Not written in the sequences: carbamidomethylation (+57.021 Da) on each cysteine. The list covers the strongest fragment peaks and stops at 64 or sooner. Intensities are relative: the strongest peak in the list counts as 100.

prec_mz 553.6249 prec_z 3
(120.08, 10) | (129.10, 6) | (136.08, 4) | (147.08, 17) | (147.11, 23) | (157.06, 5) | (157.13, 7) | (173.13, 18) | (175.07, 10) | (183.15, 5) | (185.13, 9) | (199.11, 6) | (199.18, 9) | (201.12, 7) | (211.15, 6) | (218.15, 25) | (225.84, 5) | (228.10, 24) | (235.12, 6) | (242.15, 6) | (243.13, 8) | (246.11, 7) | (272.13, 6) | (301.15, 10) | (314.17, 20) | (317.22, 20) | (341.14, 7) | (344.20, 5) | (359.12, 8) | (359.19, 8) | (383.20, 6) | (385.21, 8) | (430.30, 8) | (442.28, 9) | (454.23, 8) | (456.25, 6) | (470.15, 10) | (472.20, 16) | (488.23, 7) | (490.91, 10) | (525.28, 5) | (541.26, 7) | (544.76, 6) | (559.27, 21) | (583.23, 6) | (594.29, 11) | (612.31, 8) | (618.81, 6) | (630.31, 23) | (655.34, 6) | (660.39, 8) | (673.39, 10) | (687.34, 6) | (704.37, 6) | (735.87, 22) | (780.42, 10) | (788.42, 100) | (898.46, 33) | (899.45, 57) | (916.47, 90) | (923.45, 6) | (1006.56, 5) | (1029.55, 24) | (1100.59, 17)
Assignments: y7 (788.42) | y8 (916.47) | y8-NH3 (899.45) | y8-H2O (898.46) | y2 (218.15) | b3-H2O (228.10) | y9 (1029.55) | y1 (147.11) | b7 (630.31) | b6 (559.27) | y3 (317.22) | ALE internal (314.17) | y10 (1100.59) | a2 (147.08) | b2 (175.07) | y6 (673.39) | AL internal (185.13) | LE internal (243.13) | b7-H2O (612.31) | y4 (430.30) | DNE internal (359.12) | b4 (359.19) | ALEA internal (385.21) | y2-NH3 (201.12) | AL-CO internal (157.13) | b3 (246.11) | b5 (488.23) | b6-H2O (541.26) | y1-H2O (129.10) | NELV internal (456.25) | EAA internal (272.13) | IQ internal (242.15) | b2-H2O (157.06)
Potential peptides:
* SSALEAAIQDNELVAK | 99%
Mods: none | Molecular formula: C70H119N19O27 | Theoretical neutral mass: 1657.8523 Da | Precursor error: +0.4 ppm | Explained intensity: 72% | Bond coverage: 13 of 15 | Protein match: Leucine-rich PPR motif-containing protein, mitochondrial (LOC113497831, A0A7E5VYJ3) | Neutral mass: 1657.853 Da | Stretches of unproven order: N11-E12

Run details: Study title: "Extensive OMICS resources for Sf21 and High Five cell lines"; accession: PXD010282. The study covers Spodoptera frugiperda and Trichoplusia ni. Cleavage enzyme: trypsin. Fragments with a clear isotope pattern were recalculated as singly charged ions.